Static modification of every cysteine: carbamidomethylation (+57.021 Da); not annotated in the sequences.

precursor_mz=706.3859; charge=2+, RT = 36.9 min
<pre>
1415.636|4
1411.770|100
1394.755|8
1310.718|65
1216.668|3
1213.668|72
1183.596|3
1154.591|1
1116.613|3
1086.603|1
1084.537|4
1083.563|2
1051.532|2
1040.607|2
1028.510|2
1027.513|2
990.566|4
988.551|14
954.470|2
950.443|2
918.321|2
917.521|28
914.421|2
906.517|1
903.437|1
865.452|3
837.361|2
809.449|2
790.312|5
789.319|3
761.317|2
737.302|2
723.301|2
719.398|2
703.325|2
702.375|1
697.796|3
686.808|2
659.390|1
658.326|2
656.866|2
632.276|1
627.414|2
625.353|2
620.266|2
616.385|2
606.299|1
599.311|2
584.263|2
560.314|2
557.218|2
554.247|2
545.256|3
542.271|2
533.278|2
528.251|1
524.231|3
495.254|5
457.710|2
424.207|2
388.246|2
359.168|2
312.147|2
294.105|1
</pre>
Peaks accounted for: {"y5": 616.39, "y8": 917.52, "y9": 988.55, "y10": 1116.61, "y11": 1213.67, "y12": 1310.72, "b5": 495.25, "p": 1411.77}
Suggested sequence: TPPQAPGFLGWIK
Estimated confidence: 0.99
PTMs: none; Molecular formula: C69H102N16O16; Calculated mass: 1410.7660 Da; Mass error: -6.2 ppm; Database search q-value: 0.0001; Source protein: DUF221-domain-containing protein (PDIGIT_LOCUS15514, A0A9W4UUW8); Residues: 73-85; Organism: Periconia digitata; Neutral mass: 1410.757 Da

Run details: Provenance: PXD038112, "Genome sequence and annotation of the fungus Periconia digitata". The analysed material came from Periconia digitata. Proteomic data were generated to support genome annotation of the fungus Periconia digitata, grown in several liquid media. Mycelium proteins were extracted sequentially with different buffers and analysed by LC-MS/MS. Recorded for this sample: strain: Y3 (CNCM I-4278); material: mycelium. The peptides come from proteins digested with trypsin. Measured on timsTOF Pro.